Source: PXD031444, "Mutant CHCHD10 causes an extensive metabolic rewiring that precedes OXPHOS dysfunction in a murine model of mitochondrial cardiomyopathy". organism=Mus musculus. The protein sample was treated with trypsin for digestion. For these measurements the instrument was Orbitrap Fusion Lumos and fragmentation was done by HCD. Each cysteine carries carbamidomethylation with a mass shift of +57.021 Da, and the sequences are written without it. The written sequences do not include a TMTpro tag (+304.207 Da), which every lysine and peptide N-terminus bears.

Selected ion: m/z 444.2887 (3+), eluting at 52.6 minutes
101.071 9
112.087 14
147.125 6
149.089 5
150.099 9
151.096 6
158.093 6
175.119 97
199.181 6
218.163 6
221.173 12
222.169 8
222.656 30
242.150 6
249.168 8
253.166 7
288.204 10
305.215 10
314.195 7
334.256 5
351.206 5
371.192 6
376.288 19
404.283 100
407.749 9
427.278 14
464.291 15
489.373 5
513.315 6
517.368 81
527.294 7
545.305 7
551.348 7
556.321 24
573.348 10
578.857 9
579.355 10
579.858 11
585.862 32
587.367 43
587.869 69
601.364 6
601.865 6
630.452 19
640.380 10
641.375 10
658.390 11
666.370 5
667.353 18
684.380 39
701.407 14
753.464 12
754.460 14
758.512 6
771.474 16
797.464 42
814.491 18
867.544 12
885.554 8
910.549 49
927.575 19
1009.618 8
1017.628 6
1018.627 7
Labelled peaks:
* 175.119 = y1
* 222.656 = y3++
* 573.348 = y4
* 701.407 = y5
* 351.206 = y5++
* 814.491 = y6
* 407.749 = y6++
* 927.575 = y7
* 464.291 = y7++
* 404.283 = b1
* 517.368 = b2
* 630.452 = b3
* 758.512 = b4
* 158.093 = y1-NH3
* 314.195 = y2-NH3
* 427.278 = y3-NH3
* 556.321 = y4-NH3
* 684.380 = y5-NH3
* 797.464 = y6-NH3
* 910.549 = y7-NH3
* 376.288 = a1
* 489.373 = a2
* 242.150 = internal-LQ
* 371.192 = internal-LQE
* 527.294 = internal-QELR
* 101.071 = Imm-Q
* 112.087 = Imm-R-NH3
* 305.215 = intact tag
Top candidate: VILQELRR
Probability correct: 99%
Lower-ranked matches: none
Mods: only the fixed ones; Chemical formula: C53[13C]7H108N16[15N]2O15; Error: +1.9 ppm; Intensity explained: 61%; Bonds covered: 6 of 7; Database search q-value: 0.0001